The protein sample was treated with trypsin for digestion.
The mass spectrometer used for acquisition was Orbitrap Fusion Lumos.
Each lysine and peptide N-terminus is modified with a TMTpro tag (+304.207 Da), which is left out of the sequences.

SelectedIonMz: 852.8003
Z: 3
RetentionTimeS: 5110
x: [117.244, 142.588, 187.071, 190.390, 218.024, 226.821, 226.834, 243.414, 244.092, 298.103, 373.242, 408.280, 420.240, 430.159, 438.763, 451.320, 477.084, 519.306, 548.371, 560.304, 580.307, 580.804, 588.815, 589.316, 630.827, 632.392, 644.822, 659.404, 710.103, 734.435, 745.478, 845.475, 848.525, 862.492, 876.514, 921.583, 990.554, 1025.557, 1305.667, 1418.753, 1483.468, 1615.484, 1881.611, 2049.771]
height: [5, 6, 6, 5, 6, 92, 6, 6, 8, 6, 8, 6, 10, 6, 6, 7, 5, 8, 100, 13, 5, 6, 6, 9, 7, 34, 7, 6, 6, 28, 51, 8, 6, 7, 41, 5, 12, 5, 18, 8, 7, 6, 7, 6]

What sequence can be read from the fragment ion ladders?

Precursor m/z 852.8003, charge 3+, neutral mass 2555.379 Da.

Reading from the C-terminal end, the y series starts at water plus a proton (19.018):
y1 451.320: +432.302 = K(+304.21)
y2 548.371: +97.051 = P
y? 734.435: +186.064 = perhaps W, or A + D, or E + G (order unknown)
y? 862.492: +128.057 = Q
y? 1025.557: +163.065 = Y
From: last y ion; to: whole peptide (MH+); difference: 1530.83 = an unread stretch

In the b series, reading runs from the N-terminus and begins at a proton (1.007):
b1 420.240: +419.233 = D with the terminal +304.21
b2 519.306: +99.066 = V
b3 632.392: +113.086 = L/I
b4 745.478: +113.086 = L/I
b5 876.514: +131.036 = M
b6 990.554: +114.040 = N
b? 1305.667: +315.113 = perhaps E + W (order unknown)
b? 1418.753: +113.086 = L/I

Joining the ladders at b 1418.753 and y 1025.557: 113.08 = L/I

What the steps support is DVLLMN[315.113]LLYQ[186.064]PK; they leave the rest open. L stands for leucine or isoleucine, which have the same mass.

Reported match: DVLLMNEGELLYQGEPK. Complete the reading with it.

315.113: EGE, 315.107 by calculation
186.064: GE, 186.064 by calculation
Calculated mass 2555.380 Da; observed 2555.379 Da.

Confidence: confident
Peak annotations: 451.320: y1+ +K; 548.371: y2+ +P; 734.435: y4+ +GE; 862.492: y5+ +Q; 1025.557: y6+ +Y; 420.240: b1+ +D; 519.306: b2+ +V; 632.392: b3+ +L; 745.478: b4+ +L; 876.514: b5+ +M; 990.554: b6+ +N; 1305.667: b9+ +EGE; 1418.753: b10+ +L; 659.404: y3-H2O+; 845.475: y5-NH3+; 848.525: a5+; 187.071: EG internal; 244.092: NE internal; 430.159: NEGE internal